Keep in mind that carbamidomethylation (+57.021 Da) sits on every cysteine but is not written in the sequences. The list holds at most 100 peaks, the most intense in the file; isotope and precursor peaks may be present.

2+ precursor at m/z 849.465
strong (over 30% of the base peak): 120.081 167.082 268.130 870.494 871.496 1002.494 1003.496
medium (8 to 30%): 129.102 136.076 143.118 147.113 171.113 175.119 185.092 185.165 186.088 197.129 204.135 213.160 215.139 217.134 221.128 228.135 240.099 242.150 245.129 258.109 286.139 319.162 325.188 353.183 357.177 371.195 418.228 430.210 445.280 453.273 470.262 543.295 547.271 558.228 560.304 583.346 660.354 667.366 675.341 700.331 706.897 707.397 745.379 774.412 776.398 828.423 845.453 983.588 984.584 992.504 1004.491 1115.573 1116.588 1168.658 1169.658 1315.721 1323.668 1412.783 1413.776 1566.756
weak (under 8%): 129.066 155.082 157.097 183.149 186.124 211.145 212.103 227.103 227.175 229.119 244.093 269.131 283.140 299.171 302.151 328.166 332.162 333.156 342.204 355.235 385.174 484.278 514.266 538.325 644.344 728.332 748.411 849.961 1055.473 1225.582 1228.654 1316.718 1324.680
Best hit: PSTPFGQLPLLEVDGK
How sure: 99%
Modifications: none; Chemical formula: C78H124N18O24; Bond coverage: 12 of 15; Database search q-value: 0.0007; Measured neutral mass: 1696.915 Da; Order not shown by the fragments: P1-S2, G6-Q7, P9-L10
Peak assignments: y8 870.494 | b3-H2O 268.130 | F immonium 120.081 | y8 iso1 871.496 | b2-H2O 167.082 | y13 1412.783 | y11 1168.658 | y2 204.135 | y13 2+ 706.897 | y13 iso1 1413.776 | internal PFGQ 430.210 | y3 319.162 | y11 iso1 1169.658 | b2 185.092 | y9 983.588 | y5 547.271 | y6 660.354 | internal PFGQL 543.295 | y4 418.228 | y1-H2O 129.102 | y13 2+ iso1 707.397 | b3 286.139 | y1 147.113 | internal PLLEVD 667.366 | internal PLLE 453.273 | y12 1315.721 | y9 iso1 984.584 | b8 828.423 | y2-H2O 186.124 | internal GQL 299.171 | a2 157.097 | y14-H2O 2+ 748.411 | y12 iso1 1316.718 | internal FGQ 333.156 | b3-H2O iso1 269.131 | internal LEV 342.204 | internal PFG 302.151

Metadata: Proteins were proteolysed with trypsin. The peptide ions were fragmented by HCD.